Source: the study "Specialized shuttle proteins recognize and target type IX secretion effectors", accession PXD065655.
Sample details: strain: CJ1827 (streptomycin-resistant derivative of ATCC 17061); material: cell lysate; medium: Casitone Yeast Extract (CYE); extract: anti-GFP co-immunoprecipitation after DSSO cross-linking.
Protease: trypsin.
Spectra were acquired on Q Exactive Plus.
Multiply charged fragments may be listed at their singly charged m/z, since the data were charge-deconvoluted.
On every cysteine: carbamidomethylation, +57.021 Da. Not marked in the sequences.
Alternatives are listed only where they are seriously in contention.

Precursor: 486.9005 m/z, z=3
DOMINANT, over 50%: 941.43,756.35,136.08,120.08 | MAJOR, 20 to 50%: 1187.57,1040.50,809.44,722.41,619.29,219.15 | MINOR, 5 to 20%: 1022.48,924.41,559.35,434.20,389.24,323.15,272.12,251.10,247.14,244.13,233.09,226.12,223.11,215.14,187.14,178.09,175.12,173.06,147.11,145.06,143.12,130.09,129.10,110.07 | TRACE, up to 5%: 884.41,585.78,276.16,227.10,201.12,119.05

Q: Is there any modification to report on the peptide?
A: Yes. Mods: deamidation on N1.

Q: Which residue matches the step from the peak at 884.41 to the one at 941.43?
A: Difference 57.02, in line with glycine (G) (residue mass 57.02).

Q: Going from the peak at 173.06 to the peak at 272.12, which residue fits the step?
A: The step is 99.06; valine (V) has residue mass 99.07 and matches it.

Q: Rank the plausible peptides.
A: N[Deamidated]GVFVGQHGSWNR (fairly confident)

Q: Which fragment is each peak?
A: y1 (175.12), y5 (619.29), y6 (756.35), y7 (884.41), y8 (941.43), y9 (1040.50), y10 (1187.57), b2 (173.06), b3 (272.12), y7-NH3++ (434.20), y8-NH3 (924.41), y9-H2O (1022.48), a2 (145.06), a3 (244.13), int VF-CO (219.15), int VF (247.14), int GQH (323.15), imm H (110.07), imm F (120.08)

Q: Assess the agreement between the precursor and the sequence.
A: We calculate m/z 486.9006, so the error is -0.2 ppm.

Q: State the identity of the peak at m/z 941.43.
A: m/z 941.43 is identified as y8, representing the last 8 residues (GQHGSWNR), charge 1+.